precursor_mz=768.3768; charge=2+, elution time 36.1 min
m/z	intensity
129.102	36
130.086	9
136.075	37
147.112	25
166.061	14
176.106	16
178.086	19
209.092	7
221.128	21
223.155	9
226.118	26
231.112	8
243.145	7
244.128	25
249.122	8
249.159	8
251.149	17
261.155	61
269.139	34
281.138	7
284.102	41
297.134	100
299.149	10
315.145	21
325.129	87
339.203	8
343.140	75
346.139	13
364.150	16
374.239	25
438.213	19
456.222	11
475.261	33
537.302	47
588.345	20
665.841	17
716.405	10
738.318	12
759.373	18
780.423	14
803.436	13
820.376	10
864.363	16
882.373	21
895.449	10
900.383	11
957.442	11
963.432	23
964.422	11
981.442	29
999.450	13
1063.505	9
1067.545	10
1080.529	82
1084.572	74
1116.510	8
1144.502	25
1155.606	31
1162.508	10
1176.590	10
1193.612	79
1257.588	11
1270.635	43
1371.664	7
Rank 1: [+42.0106]-YHLGQDGSVYLNK
Match probability: 80%
Next best: none of these (prob. 20%)
Neutral mass: 1534.739 Da
Marked peaks:
y1 147.112
y2 261.155
y3 374.239
y4 537.302
y7 780.423
y8 895.449
y10 1080.529
y11 1193.612
y12(2+) 665.841
b2 343.140
b3 456.222
b8 900.383
b9 999.450
b10 1162.508
y1-18 129.102
y1-17 130.086
y2-18 243.145
y2-17 244.128
y10-17 1063.505
y11-17 1176.590
b2-18 325.129
b3-18 438.213
b6-18 738.318
b8-18 882.373
b9-18 981.442
b10-18 1144.502
b11-18 1257.588
a1 178.086
a2 315.145
prec-18(2+) 759.373
internal HL-28 223.155
internal HL 251.149
imm. Y 136.075

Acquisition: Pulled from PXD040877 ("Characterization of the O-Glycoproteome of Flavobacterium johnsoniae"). The sample under study is from Flavobacterium johnsoniae UW101. Experimental condition: strain: UW101; extract: SDS-PAGE gel bands, trypsin digest. Proteins were digested with trypsin. Instrument | Orbitrap Fusion Lumos.